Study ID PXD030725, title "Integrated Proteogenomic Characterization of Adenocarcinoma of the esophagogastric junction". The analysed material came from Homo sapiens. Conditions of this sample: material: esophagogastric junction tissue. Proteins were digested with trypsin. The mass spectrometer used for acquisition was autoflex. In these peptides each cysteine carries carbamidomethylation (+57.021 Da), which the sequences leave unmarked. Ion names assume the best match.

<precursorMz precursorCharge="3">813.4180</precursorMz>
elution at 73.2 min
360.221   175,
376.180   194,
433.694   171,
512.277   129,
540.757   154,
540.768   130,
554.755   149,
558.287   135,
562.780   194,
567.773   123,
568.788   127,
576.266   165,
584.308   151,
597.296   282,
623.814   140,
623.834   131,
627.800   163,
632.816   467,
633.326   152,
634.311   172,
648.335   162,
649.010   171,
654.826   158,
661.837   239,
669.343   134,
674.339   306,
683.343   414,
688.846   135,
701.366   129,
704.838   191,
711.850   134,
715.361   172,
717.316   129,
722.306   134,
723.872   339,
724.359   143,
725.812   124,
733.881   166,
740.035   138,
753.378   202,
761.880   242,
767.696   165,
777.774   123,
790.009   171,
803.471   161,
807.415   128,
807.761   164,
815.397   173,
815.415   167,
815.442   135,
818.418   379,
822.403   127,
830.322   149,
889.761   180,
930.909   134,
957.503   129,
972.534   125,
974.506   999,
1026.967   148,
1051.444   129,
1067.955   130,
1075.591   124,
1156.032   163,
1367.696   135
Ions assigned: [(360.221, "y3+"), (818.418, "y7+"), (974.506, "y9+"), (540.757, "b11++"), (597.296, "b12++"), (632.816, "b13++"), (683.343, "b14++"), (623.814, "b13-H2O++"), (674.339, "b14-H2O++"), (723.872, "b15-H2O++"), (807.415, "parent-H2O+++")]
Matches:
1. GTHMGPSEIGLLATVGVTEVEVNK - fairly confident
Modified residues: none; Chemical formula: C105H176N28O36S; Monoisotopic mass: 2437.2523 Da; Error: -8.2 ppm; Explained intensity: 32%; From protein: Gephyrin (GPHN, Q9NQX3); Position in protein: 474-497; Observed mass: 2437.232 Da